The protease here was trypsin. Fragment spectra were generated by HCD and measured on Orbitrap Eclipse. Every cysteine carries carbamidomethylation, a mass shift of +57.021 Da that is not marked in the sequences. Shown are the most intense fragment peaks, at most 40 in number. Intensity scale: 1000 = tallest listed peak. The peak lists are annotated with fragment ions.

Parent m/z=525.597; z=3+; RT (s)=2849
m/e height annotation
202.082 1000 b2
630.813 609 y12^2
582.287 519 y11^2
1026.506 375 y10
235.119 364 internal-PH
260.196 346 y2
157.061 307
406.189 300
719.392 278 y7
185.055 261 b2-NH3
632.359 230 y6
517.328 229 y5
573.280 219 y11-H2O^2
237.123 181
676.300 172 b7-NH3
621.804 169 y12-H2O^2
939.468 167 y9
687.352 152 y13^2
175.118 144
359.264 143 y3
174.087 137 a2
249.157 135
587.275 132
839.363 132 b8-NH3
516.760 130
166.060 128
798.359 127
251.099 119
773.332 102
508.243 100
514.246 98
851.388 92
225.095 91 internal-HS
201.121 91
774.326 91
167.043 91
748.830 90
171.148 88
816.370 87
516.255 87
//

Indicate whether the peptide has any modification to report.
None.

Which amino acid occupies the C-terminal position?
It is lysine (K).

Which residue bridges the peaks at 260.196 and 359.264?
The observed gap, 99.068, agrees with the residue mass of valine (V), 99.068.

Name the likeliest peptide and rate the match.
SNLPHSGYSDSAVLK - 99%

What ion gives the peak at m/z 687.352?
Peak at m/z 687.352, assigned y13^2: the last 13 residues (LPHSGYSDSAVLK), charge 2+.

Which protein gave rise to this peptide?
Matrin-3 (Matr3, A0A8C2MN99), residues 501 to 515; number of other genes with the same peptide: 1.

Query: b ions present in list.
b2.

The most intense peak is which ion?
mz=202.082; ion=b2; description=the first 2 residues (SN), charge 1+